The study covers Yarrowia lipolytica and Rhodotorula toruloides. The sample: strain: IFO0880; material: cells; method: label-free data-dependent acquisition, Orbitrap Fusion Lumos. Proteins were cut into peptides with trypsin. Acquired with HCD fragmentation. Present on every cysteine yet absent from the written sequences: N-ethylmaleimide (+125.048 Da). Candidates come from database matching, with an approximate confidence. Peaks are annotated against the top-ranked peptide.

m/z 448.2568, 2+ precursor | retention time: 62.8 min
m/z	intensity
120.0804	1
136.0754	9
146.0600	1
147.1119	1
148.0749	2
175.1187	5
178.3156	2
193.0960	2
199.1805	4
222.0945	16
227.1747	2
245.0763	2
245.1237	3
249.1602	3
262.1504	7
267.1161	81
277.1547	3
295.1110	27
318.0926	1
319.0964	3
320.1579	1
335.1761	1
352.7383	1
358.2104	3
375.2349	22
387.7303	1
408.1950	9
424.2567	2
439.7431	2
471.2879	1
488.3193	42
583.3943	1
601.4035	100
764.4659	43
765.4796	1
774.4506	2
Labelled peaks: 175.1187 = y1 +R, 262.1504 = y2 +S, 375.2349 = y3 +L, 488.3193 = y4 +L, 601.4035 = y5 +L, 764.4659 = y6 +Y, 295.1110 = b2 +MY, 408.1950 = b3 +L, 245.1237 = y2-NH3, 358.2104 = y3-NH3, 471.2879 = y4-NH3, 583.3943 = y5-H2O, 267.1161 = a2, 439.7431 = p-NH3++, 199.1805 = internal LL-CO, 227.1747 = internal LL, 249.1602 = internal YL-CO, 277.1547 = internal YL, 136.0754 = immonium Y
Suggested sequence: MYLLLSR
Reliability: 99%
Could also be: -
Formula: C41H70N10O10S
Mass error: -0.7 ppm
Measured neutral mass: 894.499 Da
Order not fixed by the main ion series: none